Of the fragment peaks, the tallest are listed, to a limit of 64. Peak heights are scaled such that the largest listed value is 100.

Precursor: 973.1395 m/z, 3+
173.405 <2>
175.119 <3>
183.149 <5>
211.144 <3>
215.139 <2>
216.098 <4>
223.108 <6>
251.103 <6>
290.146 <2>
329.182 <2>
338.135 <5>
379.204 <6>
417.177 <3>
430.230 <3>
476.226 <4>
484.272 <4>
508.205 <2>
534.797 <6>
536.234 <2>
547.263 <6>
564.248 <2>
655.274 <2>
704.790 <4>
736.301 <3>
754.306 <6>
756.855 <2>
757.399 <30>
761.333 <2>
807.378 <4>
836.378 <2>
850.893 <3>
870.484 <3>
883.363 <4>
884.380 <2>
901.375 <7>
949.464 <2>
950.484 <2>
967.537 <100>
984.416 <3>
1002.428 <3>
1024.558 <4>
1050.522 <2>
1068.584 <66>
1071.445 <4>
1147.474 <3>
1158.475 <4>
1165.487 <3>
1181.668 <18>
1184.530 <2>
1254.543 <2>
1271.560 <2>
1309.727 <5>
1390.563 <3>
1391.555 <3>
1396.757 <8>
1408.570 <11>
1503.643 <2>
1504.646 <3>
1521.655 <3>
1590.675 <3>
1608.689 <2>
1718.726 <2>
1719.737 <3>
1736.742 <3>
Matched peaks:
  175.119 y1 +R
  290.146 y2 +D
  476.226 y3 +W
  547.263 y4 +A
  757.399 y6 +PI
  379.204 y6(2+)
  870.484 y7 +L
  967.537 y8 +P
  484.272 y8(2+)
  1068.584 y9 +T
  534.797 y9(2+)
  1181.668 y10 +I
  1309.727 y11 +Q
  1396.757 y12 +S
  251.103 b2 +SY
  338.135 b3 +S
  536.234 b5 +PT
  754.306 b6 +W(+31.99)
  901.375 b7 +F
  1002.428 b8 +T
  1165.487 b9 +Y
  1408.570 b11 +NE
  1521.655 b12 +L
  1608.689 b13 +S
  1736.742 b14 +Q
  417.177 b4-18
  736.301 b6-18
  883.363 b7-18
  984.416 b8-18
  1147.474 b9-18
  1390.563 b11-18
  1391.555 b11-17
  1503.643 b12-18
  1590.675 b13-18
  1718.726 b14-18
  223.108 a2
  183.149 internal PL-28
  211.144 internal PL
  215.139 internal IT
  216.098 internal SQ
  329.182 internal LSQ
  430.230 internal SQIT
  508.205 internal TYNE
  564.248 internal PTW(+31.99)F
  1504.646 b12-18 13C
  1719.737 b14-18 13C
Call: SYSPTW(+31.99)FTYNELSQITPLPIAWDR
How sure: 90%
Mods: dioxidation on W6; Elemental formula: C136H193N31O41; Theoretical neutral mass: 2916.3970 Da; Explained intensity: 89%; Bonds covered: 19 of 23; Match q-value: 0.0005; Organism: Ferrimicrobium acidiphilum; Observed mass: 2916.397 Da

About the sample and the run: The sample was sourced from Ferrimicrobium acidiphilum DSM 19497. Conditions of this sample: strain: DSM 19497; material: cells. The digesting enzyme was trypsin. Fragmentation: HCD; instrument: Orbitrap Fusion.